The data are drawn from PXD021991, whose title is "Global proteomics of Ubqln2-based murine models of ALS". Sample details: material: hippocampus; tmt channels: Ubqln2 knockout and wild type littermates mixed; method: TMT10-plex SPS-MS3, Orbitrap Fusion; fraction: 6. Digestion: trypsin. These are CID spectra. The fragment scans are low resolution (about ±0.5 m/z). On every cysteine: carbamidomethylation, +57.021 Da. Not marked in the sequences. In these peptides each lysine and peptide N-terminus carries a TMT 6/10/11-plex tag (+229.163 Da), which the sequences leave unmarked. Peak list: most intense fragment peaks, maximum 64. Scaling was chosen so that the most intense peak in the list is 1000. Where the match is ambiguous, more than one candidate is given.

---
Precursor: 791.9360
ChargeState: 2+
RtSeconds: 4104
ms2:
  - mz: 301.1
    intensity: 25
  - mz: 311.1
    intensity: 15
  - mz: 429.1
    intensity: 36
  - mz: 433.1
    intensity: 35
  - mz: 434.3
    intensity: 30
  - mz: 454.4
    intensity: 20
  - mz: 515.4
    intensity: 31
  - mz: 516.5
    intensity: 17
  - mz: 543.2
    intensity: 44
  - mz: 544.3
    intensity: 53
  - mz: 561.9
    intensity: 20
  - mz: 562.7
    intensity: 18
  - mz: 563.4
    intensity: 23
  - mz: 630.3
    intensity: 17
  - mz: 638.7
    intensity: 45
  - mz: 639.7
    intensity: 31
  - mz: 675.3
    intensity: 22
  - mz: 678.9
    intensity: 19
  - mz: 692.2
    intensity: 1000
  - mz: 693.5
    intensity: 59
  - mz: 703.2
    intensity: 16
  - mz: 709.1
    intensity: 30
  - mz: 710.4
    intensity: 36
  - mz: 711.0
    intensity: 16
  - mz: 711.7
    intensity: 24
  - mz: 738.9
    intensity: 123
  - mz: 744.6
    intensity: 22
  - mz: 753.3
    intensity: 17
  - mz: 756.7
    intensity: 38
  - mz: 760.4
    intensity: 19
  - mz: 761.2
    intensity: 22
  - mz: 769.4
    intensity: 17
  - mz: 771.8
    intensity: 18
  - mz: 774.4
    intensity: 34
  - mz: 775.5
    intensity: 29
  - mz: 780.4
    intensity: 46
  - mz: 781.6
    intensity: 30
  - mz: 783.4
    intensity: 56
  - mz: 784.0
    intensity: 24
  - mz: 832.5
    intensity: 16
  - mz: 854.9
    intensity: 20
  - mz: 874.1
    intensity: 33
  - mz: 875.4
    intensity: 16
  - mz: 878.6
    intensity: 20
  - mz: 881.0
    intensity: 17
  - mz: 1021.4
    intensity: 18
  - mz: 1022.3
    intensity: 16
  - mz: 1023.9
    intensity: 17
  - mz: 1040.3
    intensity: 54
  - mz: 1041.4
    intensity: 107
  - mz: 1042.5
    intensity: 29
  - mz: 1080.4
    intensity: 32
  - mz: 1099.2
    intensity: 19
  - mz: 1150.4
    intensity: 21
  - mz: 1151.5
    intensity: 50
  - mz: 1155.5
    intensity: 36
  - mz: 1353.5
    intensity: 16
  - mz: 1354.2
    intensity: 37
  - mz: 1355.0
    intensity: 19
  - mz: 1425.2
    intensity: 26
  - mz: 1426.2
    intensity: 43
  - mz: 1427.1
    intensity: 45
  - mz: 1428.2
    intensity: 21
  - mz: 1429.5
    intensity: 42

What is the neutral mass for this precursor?
Neutral mass: 1581.857 Da; formula: (m/z − 1.00728) × 2.

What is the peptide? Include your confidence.
AQNPAYFEGK
Match confidence: 0.98

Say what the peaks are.
301.1 [b_1], 429.1 [b_2], 433.1 [y_2], 543.2 [b_3], 544.3 [y_3-H2O], 692.2 [y_4-NH3], 1040.3 [y_7], 1150.4 [b_8]